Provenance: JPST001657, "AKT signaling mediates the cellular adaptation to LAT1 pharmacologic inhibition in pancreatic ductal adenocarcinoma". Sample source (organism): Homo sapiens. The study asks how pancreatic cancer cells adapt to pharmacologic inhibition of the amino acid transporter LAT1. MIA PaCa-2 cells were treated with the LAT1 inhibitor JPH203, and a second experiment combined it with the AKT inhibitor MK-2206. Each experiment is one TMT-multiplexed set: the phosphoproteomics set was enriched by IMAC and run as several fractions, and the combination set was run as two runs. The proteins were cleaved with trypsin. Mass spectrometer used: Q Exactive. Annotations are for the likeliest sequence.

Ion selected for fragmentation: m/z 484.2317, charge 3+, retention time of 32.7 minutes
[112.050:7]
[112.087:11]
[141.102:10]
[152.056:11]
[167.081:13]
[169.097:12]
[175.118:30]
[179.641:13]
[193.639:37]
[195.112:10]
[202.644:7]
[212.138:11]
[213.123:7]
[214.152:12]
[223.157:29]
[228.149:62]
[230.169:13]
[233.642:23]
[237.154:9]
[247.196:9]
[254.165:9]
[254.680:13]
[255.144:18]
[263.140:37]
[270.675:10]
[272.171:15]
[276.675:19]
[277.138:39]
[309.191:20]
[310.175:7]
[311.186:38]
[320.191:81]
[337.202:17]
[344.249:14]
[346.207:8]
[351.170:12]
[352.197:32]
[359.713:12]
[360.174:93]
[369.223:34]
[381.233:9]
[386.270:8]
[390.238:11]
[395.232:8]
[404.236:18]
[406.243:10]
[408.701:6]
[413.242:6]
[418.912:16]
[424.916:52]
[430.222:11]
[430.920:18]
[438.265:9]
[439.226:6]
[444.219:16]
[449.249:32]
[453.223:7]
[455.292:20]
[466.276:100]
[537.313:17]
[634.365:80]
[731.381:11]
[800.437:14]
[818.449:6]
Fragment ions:
- y1, 175.118
- y2, 272.171
- y3, 369.223
- y4, 466.276
- y4(2+), 233.642
- y5, 537.313
- y6, 634.365
- b1, 386.270
- b1(2+), 193.639
- b2(2+), 277.138
- y2-17, 255.144
- y3-17, 352.197
- y4-17, 449.249
- y8-98, 800.437
- b2-98, 455.292
- b2-98(2+), 228.149
- b3-98(2+), 276.675
- b4-98(2+), 360.174
- b5-98(2+), 408.701
- b6-98(2+), 444.219
- internal PA-28, 141.102
- internal PA, 169.097
- internal PP, 195.112
- imm. R-17, 112.087
- tag ion, 230.169
Sequence: [TMT6plex]-RS[Phospho]PS[Phospho]PAPPPR
Conf.: confident, 99%
Could also be: -
Chemical formula: C54[13C]4H98N17[15N]O21P2; Intensity explained: 55%; Cleavages seen: 8 of 9; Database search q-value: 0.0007; Precursor neutral mass: 1449.673 Da; Stretches of unproven order: P3-S4